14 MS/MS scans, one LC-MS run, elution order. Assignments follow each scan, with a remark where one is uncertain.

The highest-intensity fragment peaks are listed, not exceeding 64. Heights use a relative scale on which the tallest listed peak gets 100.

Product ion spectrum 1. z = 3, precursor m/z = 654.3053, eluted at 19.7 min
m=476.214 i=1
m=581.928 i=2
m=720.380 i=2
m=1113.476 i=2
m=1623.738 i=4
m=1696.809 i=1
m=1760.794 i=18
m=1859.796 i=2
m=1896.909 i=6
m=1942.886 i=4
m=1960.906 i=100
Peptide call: TVHAM(+15.99)EHQYQFNNLGR
Confidence: 90%
Fragment annotation: 1960.906 [p], 1760.794 [y14], 1623.738 [y13], 1113.476 [b9], 720.380 [y6]

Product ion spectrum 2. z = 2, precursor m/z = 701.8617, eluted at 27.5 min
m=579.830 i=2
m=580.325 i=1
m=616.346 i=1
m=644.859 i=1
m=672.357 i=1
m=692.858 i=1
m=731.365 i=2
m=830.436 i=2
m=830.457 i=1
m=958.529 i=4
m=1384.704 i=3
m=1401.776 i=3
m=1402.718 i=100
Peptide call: DESLKVDEQLAR
Confidence: 90%
Fragment annotation: 1402.718 [p], 958.529 [y8], 830.436 [y7], 731.365 [y6], 579.830 [y10(2+)], 692.858 [p-H2O(2+)], 616.346 [y5], 672.357 [b6]

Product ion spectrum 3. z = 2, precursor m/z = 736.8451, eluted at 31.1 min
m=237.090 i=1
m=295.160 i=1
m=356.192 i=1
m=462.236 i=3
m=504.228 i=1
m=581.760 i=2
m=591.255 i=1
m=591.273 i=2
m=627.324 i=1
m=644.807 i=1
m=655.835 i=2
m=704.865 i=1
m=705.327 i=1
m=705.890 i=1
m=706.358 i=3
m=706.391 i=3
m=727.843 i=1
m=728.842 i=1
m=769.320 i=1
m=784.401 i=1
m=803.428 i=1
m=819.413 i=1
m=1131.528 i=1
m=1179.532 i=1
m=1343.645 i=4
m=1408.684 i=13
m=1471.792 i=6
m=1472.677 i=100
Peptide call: (+42.01)-SGKFEIVNM(+15.99)DM(+15.99)K
Confidence: 90%
Fragment annotation: 1472.677 [p], 1343.645 [y11], 462.236 [b4], 591.273 [b5], 581.760 [b10-NH3(2+)], 727.843 [p-H2O(2+)], 769.320 [y6], 1179.532 [b10], 803.428 [b7], 705.327 [y6-CH4SO]

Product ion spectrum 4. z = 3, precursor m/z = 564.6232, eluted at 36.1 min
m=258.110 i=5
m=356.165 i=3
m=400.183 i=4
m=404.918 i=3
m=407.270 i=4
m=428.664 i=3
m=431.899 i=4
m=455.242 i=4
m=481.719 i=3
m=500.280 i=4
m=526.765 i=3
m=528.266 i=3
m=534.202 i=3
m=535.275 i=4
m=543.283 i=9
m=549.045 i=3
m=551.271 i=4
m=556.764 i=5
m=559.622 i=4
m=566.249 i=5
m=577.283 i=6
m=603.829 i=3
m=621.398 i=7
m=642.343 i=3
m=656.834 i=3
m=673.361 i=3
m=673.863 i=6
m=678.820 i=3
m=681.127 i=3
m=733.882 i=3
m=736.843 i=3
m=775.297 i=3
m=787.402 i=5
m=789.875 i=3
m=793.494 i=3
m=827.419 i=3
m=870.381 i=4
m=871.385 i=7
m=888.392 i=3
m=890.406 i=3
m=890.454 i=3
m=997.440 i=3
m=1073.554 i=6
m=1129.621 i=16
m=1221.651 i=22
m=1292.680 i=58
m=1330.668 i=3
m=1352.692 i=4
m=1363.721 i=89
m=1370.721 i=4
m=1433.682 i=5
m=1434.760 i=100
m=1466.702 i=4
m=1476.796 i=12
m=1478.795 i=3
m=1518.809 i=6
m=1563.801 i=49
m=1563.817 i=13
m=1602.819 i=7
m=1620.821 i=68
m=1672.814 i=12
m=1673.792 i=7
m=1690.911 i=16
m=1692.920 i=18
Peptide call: AGEAAAERDAEITFIK
Confidence: 99%
Fragment annotation: 1434.760 [y13], 1363.721 [y12], 1620.821 [y15], 1292.680 [y11], 1563.801 [y14], 1221.651 [y10], 871.385 [b9], 1602.819 [y15-H2O], 621.398 [y5], 258.110 [b3], 407.270 [y3], 400.183 [b5], 673.361 [y12-H2O(2+)]

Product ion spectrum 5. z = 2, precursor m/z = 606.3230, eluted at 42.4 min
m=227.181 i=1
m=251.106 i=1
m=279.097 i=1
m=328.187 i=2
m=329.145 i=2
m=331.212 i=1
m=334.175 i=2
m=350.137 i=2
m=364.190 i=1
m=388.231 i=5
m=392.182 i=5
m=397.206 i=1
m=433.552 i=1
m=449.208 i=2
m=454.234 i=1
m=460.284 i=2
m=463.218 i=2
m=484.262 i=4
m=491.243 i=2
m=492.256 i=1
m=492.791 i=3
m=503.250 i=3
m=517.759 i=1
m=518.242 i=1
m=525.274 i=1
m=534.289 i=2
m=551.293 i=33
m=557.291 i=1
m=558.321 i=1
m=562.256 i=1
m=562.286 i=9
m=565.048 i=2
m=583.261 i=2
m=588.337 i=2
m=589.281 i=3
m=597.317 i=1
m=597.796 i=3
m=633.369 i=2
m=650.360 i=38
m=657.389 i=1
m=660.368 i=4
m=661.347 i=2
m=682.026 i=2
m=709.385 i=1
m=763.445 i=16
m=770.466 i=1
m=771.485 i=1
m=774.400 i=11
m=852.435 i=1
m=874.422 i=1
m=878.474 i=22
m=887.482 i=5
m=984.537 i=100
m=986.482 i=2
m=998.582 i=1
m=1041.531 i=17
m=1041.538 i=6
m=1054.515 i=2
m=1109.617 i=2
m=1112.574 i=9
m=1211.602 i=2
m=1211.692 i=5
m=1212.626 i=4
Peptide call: VAYDLVYNVR
Confidence: 99%
Fragment annotation: 650.360 [y5], 551.293 [y4], 878.474 [y7], 763.445 [y6], 1112.574 [y9], 562.286 [b5], 1041.538 [y8], 392.182 [int(YDL)], 388.231 [y3], 334.175 [b3], 449.208 [b4], 661.347 [b6], 534.289 [a5], 463.218 [int(AYDL)], 328.187 [int(DLV)], 350.137 [int(AYD)], 597.317 [p-H2O(2+)]

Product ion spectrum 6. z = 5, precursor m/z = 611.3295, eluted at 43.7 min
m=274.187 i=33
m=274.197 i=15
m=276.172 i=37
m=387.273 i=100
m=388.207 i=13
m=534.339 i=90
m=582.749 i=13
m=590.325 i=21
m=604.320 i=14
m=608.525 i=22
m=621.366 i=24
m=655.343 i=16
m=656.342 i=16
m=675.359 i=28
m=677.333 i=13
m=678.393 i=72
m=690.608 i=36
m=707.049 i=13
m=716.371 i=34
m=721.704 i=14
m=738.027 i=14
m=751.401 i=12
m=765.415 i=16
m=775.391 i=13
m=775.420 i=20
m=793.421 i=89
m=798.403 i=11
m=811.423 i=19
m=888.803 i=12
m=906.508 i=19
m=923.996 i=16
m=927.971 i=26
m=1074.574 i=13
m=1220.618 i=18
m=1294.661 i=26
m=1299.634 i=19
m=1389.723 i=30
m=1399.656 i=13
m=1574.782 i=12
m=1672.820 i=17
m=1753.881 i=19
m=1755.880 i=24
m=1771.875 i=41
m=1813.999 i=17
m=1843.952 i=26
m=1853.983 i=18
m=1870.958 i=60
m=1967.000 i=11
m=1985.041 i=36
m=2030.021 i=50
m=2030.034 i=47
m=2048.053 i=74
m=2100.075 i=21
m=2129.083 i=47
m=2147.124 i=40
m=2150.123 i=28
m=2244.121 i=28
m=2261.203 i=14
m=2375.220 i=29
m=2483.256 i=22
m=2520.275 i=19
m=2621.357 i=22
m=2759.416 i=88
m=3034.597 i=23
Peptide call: FKPTLSQQQKYPEKQDTVIDGSFIVR
Confidence: 45%
Lower-ranked matches: FKPTLSQQQKYPEKQDTVLDGSFIVR, probability 45%
Leucine and isoleucine cannot be told apart here.
Fragment annotation (best match): 387.273 [y3], 534.339 [y4], 793.421 [y7], 2759.416 [y24-H2O], 2048.053 [b17], 678.393 [y6], 2129.083 [b18-H2O], 2030.034 [b17-H2O], 2147.124 [b18], 276.172 [b2], 716.371 [b18(3+)], 274.187 [y2], 2375.220 [b20], 675.359 [b11(2+)], 621.366 [y5], 775.420 [y7-H2O], 811.423 [b21(3+)], 906.508 [y8], 655.343 [int(PTLSQQ)], 388.207 [y7-H2O(2+)]

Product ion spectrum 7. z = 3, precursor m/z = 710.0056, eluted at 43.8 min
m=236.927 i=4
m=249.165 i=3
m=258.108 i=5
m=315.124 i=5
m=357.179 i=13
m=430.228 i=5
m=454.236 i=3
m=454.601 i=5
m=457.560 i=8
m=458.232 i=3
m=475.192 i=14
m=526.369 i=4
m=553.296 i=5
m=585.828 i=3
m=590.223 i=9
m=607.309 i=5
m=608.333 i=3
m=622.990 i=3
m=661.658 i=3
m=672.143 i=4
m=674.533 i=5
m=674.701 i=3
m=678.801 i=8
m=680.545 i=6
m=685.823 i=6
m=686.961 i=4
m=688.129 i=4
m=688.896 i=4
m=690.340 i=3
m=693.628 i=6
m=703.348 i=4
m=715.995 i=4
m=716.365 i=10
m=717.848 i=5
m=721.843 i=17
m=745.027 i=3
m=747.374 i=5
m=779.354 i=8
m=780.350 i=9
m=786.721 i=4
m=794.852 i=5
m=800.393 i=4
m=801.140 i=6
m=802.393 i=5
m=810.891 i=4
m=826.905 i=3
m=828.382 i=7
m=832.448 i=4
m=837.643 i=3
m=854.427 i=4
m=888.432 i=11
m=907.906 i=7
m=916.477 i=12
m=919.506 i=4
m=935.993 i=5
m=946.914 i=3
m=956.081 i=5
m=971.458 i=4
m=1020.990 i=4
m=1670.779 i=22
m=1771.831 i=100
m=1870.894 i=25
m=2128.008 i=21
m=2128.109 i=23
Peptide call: ADAVTLDGGM(+15.99)VFEAGRDPYK
Confidence: 90%
Fragment annotation: 1771.831 [y16], 1870.894 [y17], 1670.779 [y15], 2128.008 [p], 721.843 [y13(2+)], 357.179 [b4], 779.354 [y14(2+)], 258.108 [b3], 430.228 [a5], 553.296 [b6-H2O], 800.393 [b9], 971.458 [y18(2+)], 458.232 [b5], 826.905 [y15-H2O(2+)]

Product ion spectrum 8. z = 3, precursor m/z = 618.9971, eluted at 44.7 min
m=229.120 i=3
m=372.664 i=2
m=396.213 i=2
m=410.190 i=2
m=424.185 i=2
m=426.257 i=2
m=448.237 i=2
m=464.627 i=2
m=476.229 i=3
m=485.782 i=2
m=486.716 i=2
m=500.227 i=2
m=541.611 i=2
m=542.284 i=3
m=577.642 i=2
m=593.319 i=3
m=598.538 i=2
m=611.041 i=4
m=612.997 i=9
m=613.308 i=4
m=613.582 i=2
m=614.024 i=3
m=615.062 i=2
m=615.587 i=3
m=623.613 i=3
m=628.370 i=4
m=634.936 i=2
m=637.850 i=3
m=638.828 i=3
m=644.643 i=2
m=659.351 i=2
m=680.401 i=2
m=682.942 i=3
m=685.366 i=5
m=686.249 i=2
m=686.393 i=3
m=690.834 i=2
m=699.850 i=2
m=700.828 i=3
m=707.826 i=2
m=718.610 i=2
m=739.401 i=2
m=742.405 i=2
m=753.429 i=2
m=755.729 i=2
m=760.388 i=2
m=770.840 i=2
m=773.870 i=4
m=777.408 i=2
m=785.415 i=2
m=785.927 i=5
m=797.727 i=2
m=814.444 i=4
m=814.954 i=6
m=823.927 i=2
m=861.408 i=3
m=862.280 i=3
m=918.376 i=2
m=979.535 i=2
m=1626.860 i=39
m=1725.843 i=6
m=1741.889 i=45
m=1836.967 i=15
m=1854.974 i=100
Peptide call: LDGSLDFKKNWIQYK
Confidence: 90%
Fragment annotation: 1854.974 [p], 1741.889 [y14], 1626.860 [y13], 612.997 [p-H2O(3+)], 685.366 [y10(2+)], 229.120 [b2], 979.535 [y7]

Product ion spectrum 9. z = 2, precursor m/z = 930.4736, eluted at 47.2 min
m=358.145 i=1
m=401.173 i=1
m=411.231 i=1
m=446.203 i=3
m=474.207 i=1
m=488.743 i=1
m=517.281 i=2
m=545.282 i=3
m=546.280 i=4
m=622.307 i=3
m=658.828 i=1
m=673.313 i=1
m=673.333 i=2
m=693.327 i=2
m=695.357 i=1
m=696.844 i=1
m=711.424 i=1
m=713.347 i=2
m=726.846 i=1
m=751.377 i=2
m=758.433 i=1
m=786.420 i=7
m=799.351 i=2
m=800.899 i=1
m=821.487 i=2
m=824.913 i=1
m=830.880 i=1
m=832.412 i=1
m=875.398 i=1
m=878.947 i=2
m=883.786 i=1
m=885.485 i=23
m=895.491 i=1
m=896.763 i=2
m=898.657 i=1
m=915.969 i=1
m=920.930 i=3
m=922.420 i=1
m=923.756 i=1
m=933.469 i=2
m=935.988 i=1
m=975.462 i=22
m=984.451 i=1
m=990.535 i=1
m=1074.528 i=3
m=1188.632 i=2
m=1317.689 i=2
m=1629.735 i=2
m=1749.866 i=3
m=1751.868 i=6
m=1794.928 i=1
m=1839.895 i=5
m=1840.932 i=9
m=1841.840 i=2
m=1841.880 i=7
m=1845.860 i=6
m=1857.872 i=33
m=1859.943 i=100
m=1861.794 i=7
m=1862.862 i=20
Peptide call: VGM(+15.99)AAVQLVPGQAFDGQR
Confidence: 90%
Fragment annotation: 1859.943 [p], 885.485 [b9], 975.462 [y9], 786.420 [b8], 446.203 [b5], 545.282 [b6], 1074.528 [y10], 622.307 [y5], 821.487 [b9-CH4SO], 693.327 [y6], 673.333 [b7], 517.281 [a6]

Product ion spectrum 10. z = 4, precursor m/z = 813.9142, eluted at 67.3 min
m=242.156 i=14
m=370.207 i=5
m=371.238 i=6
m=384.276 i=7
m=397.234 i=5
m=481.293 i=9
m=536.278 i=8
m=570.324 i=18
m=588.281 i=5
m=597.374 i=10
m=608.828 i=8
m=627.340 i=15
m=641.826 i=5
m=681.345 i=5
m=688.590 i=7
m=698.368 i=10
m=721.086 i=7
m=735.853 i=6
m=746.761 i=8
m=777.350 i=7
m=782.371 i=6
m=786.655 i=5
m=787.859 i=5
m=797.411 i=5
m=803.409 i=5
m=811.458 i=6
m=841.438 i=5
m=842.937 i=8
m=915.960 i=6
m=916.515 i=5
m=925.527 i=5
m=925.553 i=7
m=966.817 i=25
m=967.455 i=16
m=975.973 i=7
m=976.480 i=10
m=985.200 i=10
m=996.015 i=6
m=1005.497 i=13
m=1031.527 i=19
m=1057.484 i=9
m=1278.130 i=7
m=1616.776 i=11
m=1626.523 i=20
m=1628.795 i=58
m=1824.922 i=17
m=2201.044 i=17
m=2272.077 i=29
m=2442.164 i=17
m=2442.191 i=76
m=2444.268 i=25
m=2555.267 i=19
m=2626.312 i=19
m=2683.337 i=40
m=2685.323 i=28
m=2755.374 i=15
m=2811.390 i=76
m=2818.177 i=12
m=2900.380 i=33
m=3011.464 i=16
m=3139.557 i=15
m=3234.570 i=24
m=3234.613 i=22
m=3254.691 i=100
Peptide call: LGALSGAGALGLASYGAHGAQFPDAYGKELFDK
Confidence: 90%
Fragment annotation: 2811.390 [y28], 1628.795 [y14], 2683.337 [y26], 2272.077 [y21], 966.817 [y29(3+)], 2626.312 [y25], 2555.267 [y24], 570.324 [b7], 2442.164 [y23], 2201.044 [y20], 3011.464 [y30], 967.455 [y18-NH3(2+)], 627.340 [b8], 3139.557 [y32], 976.480 [y18(2+)+i], 1057.484 [y19(2+)], 975.973 [y18(2+)], 1278.130 [y24(2+)], 811.458 [b10], 641.826 [y11(2+)]

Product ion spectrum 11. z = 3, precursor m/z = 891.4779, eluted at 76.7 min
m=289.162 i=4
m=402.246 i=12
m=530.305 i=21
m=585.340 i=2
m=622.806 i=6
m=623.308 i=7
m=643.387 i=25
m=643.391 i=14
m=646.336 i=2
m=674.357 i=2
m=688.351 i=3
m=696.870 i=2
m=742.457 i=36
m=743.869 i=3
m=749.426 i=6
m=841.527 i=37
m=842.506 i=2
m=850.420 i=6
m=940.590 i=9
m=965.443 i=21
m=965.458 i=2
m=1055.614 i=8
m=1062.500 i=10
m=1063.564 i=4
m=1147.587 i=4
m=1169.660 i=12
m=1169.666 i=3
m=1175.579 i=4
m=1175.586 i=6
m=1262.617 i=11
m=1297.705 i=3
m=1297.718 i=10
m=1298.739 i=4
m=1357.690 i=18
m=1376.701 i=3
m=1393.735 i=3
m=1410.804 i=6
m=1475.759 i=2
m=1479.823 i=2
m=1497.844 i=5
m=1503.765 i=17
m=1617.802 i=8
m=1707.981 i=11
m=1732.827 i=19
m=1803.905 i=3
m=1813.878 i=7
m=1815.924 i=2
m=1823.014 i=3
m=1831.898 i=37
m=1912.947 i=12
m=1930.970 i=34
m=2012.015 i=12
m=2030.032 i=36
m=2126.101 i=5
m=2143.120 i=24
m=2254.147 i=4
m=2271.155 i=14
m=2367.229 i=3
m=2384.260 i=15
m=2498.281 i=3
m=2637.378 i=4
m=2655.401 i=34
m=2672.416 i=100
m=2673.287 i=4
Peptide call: RVFENGFDPLSLQNDVVVLQLNR
Confidence: 99%
Fragment annotation: 2672.416 [p], 1831.898 [b16], 841.527 [y7], 2030.032 [b18], 742.457 [y6], 1930.970 [b17], 643.387 [y5], 2143.120 [b19], 965.443 [b8], 530.305 [y4], 1732.827 [b15], 1357.690 [b12-H2O], 1503.765 [b13], 2384.260 [b21], 2271.155 [b20], 402.246 [y3], 2012.015 [b18-H2O], 1912.947 [b17-H2O], 1707.981 [y15], 1262.617 [b11], 1297.718 [y11], 1062.500 [b9], 940.590 [y8], 1055.614 [y9], 1617.802 [b14], 1813.878 [b16-H2O], 623.308 [b11-H2O(2+)+i], 1175.586 [b10], 622.806 [b11-H2O(2+)], 1410.804 [y12], 749.426 [y13(2+)], 850.420 [b7], 1497.844 [y13], 2126.101 [b19-NH3], 1147.587 [a10], 289.162 [y2], 2254.147 [b20-NH3], 743.869 [b13-NH3(2+)], 1169.666 [y10], 2367.229 [b21-NH3], 1803.905 [a16], 2498.281 [b22], 1823.014 [y16], 688.351 [b12(2+)], 646.336 [b5], 1479.823 [y13-H2O], 1475.759 [a13], 585.340 [y10(2+)]

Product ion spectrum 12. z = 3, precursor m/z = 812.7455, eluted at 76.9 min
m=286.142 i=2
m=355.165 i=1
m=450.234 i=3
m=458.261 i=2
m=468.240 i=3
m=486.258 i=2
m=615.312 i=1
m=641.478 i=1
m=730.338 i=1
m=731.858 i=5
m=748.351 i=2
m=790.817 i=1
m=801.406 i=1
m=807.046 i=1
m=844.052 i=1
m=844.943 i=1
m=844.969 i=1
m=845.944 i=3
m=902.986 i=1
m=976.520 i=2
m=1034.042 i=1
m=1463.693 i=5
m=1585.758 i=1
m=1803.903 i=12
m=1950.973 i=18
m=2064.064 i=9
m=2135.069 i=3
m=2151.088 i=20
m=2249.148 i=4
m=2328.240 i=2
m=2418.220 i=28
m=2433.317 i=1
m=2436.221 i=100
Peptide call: EGVSLFDLLPEEESLRHYFR
Confidence: 90%
Fragment annotation: 2436.221 [p], 2151.088 [y17], 1950.973 [y15], 1803.903 [y14], 2064.064 [y16], 731.858 [y11(2+)], 486.258 [b5], 286.142 [b3], 458.261 [a5], 748.351 [b7], 615.312 [b6-H2O], 730.338 [b7-H2O], 355.165 [b4-H2O], 844.943 [y13(2+)]

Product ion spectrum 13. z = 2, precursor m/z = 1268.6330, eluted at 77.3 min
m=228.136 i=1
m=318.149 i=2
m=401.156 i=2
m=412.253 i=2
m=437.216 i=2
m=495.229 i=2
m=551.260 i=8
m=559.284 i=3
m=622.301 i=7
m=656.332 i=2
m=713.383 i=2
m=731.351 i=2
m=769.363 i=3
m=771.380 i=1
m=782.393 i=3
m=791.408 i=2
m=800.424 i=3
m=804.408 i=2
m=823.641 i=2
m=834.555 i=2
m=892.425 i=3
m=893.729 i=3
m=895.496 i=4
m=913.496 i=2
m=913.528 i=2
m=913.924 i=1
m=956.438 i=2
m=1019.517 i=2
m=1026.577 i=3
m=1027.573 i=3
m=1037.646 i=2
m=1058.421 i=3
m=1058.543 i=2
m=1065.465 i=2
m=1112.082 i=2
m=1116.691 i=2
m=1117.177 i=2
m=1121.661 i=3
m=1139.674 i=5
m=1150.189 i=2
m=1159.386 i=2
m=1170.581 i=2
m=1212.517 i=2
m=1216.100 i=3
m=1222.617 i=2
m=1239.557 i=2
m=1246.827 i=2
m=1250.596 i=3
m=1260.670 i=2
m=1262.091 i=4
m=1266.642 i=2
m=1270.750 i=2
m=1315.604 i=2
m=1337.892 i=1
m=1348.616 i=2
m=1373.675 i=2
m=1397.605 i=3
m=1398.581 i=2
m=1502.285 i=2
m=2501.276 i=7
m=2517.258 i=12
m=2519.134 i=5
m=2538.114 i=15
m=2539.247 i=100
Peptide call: GAILGTEASIILGQEQDAFAGGFDR
Confidence: 90%
Fragment annotation: 551.260 [y5], 622.301 [y6], 1139.674 [b12], 895.496 [b10-H2O], 1027.573 [b11+i], 1397.605 [y13], 782.393 [b9-H2O], 1121.661 [b12-H2O], 800.424 [b9], 1026.577 [b11], 769.363 [y7], 437.216 [y3], 1065.465 [y10-H2O], 412.253 [b5], 1212.517 [y11], 713.383 [b8], 913.496 [b10]

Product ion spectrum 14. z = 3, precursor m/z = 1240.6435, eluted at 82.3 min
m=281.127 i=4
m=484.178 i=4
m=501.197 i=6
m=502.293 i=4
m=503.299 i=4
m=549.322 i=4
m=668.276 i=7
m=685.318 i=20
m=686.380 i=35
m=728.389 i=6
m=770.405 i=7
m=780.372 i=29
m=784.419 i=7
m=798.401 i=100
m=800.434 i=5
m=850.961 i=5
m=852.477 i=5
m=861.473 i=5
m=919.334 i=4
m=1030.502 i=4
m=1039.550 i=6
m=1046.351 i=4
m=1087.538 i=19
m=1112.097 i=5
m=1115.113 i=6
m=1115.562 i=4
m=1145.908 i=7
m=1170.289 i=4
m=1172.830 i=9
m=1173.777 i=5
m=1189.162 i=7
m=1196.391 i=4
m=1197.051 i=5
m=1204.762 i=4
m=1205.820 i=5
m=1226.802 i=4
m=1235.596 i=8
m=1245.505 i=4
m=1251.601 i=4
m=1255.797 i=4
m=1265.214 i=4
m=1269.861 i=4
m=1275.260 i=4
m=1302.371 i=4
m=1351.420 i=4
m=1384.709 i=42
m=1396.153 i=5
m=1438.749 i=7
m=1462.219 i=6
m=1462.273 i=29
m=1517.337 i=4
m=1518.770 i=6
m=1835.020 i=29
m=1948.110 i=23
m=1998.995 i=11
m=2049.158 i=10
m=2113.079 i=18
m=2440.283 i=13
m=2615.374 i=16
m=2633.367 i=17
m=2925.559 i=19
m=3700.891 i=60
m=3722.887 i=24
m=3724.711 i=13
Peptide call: ANQEELLPEGSITLIILLTDGDPTVGETNPSNIQK
Confidence: 90%
Fragment annotation: 798.401 [b7], 1384.709 [y13], 686.380 [y6], 1835.020 [b17], 1948.110 [b18], 685.318 [b6], 1087.538 [y10], 2633.367 [b25], 2615.374 [b25-H2O], 1998.995 [y19], 2049.158 [b19], 770.405 [a7], 668.276 [b6-NH3], 501.197 [int(NQEE)], 800.434 [y7], 1030.502 [y9], 502.293 [y4]

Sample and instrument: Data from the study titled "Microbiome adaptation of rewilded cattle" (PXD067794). The biological source of the sample is Bos taurus. The sample: material: feces; setting: rewilded free-ranging herd, forest and coastal foraging; extract: microbial cell protein, in-gel tryptic digest. Digestion enzyme: trypsin. What were the spectra measured on? timsTOF Pro.